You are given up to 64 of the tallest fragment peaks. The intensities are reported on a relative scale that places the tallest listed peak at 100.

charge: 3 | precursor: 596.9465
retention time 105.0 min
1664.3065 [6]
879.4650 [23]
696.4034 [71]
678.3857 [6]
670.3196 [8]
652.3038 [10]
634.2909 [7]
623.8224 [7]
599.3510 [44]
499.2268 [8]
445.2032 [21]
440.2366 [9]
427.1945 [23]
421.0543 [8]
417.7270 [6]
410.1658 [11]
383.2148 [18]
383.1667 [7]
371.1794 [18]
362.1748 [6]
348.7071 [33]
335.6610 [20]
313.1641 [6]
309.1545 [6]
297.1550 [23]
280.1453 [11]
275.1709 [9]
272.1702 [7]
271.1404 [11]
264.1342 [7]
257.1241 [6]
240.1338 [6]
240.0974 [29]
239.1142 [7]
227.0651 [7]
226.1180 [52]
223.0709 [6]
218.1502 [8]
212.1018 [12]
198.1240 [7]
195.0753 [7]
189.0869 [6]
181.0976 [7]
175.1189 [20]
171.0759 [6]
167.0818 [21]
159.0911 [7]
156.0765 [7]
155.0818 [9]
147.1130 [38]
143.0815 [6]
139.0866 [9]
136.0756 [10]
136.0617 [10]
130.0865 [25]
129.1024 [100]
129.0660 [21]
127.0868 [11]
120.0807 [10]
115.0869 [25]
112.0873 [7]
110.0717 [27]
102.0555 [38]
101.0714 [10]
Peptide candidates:
  QQSTPQAANS[+79.9663]PPNLGAK - very high
Error: -1.5 ppm
Bond coverage: 8 of 16
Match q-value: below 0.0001
Protein: Lysine-specific demethylase 3A (KDM3A, Q9Y4C1)
Protein positions: 316-332
Observed mass: 1787.818 Da
Stretches of unproven order: S3-T4, P5-Q6, A7-S10, P12-L14
Annotated peaks: 101.0714 (a1), 129.1024 (y1-H2O), 130.0865 (y1-NH3), 147.1130 (y1), 218.1502 (y2), 239.1142 (b2-H2O), 240.0974 (b2-NH3), 257.1241 (b2), 271.1404 (internal-QAA), 275.1709 (y3), 297.1550 (internal-PQA), 309.1545 (internal-PPN), 348.7071 (y7²⁺), 383.2148 (y8-H3PO4²⁺), 427.1945 (b4-H2O), 440.2366 (y9-H3PO4²⁺), 445.2032 (b4), 599.3510 (y6), 652.3038 (b6-H2O), 670.3196 (b6), 696.4034 (y7), 879.4650 (y9-H3PO4)

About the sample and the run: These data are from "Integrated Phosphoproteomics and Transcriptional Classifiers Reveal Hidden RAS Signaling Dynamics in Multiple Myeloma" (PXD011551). Species sampled: Homo sapiens. Sample details: health: multiple myeloma; strain: AMO-1; extract: phosphopeptide enrichment (Fe3+-IMAC). The peptides result from digestion with trypsin. Fragment spectra were generated by HCD and measured on Q Exactive Plus.